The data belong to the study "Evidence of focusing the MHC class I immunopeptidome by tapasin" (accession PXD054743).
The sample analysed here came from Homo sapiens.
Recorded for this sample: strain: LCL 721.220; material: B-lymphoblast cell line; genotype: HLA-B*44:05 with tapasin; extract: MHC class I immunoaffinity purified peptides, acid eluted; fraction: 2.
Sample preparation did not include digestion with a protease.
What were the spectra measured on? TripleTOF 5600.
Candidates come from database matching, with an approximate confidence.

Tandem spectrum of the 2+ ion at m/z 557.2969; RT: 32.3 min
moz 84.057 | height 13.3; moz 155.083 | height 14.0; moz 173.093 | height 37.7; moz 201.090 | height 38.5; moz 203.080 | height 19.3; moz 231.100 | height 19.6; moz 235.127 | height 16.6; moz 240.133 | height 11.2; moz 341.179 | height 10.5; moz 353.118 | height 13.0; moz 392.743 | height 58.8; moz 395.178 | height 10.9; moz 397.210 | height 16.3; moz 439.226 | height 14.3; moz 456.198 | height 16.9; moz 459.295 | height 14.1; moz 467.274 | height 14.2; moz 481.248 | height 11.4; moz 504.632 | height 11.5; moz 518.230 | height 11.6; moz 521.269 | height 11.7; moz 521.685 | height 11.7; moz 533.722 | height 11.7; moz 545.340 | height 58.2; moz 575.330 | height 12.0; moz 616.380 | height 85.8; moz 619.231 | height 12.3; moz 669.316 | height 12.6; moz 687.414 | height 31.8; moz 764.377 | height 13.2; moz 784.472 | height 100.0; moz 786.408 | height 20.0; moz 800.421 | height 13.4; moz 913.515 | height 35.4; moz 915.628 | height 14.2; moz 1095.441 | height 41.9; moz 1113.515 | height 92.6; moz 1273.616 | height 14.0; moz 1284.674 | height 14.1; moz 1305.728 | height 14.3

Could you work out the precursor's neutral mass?
Using (m/z − 1.00728) × 2, the mass is 1112.579 Da.

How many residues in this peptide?
Number of residues: 11.

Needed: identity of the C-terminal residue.
Leucine or isoleucine, symbol L/I.

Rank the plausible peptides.
AEEPAASGRII [99%]

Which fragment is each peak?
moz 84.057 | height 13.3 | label unknown; moz 155.083 | height 14.0 | label unknown; moz 173.093 | height 37.7 | label a2; moz 201.090 | height 38.5 | label b2; moz 203.080 | height 19.3 | label unknown; moz 231.100 | height 19.6 | label unknown; moz 235.127 | height 16.6 | label unknown; moz 240.133 | height 11.2 | label unknown; moz 341.179 | height 10.5 | label unknown; moz 353.118 | height 13.0 | label unknown; moz 392.743 | height 58.8 | label y8++; moz 395.178 | height 10.9 | label unknown; moz 397.210 | height 16.3 | label unknown; moz 439.226 | height 14.3 | label unknown; moz 456.198 | height 16.9 | label unknown; moz 459.295 | height 14.1 | label unknown; moz 467.274 | height 14.2 | label unknown; moz 481.248 | height 11.4 | label unknown; moz 504.632 | height 11.5 | label unknown; moz 518.230 | height 11.6 | label unknown; moz 521.269 | height 11.7 | label unknown; moz 521.685 | height 11.7 | label unknown; moz 533.722 | height 11.7 | label unknown; moz 545.340 | height 58.2 | label y5; moz 575.330 | height 12.0 | label unknown; moz 616.380 | height 85.8 | label y6; moz 619.231 | height 12.3 | label unknown; moz 669.316 | height 12.6 | label unknown; moz 687.414 | height 31.8 | label y7; moz 764.377 | height 13.2 | label unknown; moz 784.472 | height 100.0 | label y8; moz 786.408 | height 20.0 | label unknown; moz 800.421 | height 13.4 | label unknown; moz 913.515 | height 35.4 | label y9; moz 915.628 | height 14.2 | label unknown; moz 1095.441 | height 41.9 | label unknown; moz 1113.515 | height 92.6 | label unknown; moz 1273.616 | height 14.0 | label unknown; moz 1284.674 | height 14.1 | label unknown; moz 1305.728 | height 14.3 | label unknown

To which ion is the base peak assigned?
m/z 784.472 is due to y8, that is, the last 8 residues (PAASGRII), charge 1+.

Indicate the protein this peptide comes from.
Inner centromere protein (INCENP, Q9NQS7), residues 344 to 354.